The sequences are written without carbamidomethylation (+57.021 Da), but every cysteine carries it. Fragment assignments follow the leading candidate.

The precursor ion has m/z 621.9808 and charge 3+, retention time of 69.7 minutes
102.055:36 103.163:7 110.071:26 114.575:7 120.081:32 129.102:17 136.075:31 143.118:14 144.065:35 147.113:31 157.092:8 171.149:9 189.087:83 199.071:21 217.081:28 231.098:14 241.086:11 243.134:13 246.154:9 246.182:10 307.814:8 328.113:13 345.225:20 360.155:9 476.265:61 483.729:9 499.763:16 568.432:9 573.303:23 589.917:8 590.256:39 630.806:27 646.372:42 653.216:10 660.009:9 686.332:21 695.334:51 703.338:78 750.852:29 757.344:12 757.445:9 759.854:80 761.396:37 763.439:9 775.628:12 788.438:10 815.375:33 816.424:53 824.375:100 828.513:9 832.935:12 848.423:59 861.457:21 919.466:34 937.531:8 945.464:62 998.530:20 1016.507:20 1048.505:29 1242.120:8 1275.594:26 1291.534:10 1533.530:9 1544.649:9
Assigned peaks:
Imm-E	102.06
Imm-F	120.08
y2	246.15
y3	345.23
y4	476.27
b4	590.26
y6	646.37
b12-NH3^2	686.33
b5	703.34
y7	761.40
b6	816.42
y8	848.42
y9	919.47
b7	945.46
b8	1016.51
y10	1048.51
b11	1275.59
Candidate sequences:
#1 [Acetyl]-RFDEILEASDGIMVAR (99%)
Calculated monoisotopic mass: 1862.9196 Da
Cleavages seen: 11 of 15
Species: Homo sapiens
Neutral mass: 1862.921 Da

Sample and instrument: Organism(s): Homo sapiens. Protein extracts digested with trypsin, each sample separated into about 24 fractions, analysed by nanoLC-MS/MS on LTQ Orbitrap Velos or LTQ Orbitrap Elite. Proteins were digested with trypsin. Fragmentation | HCD.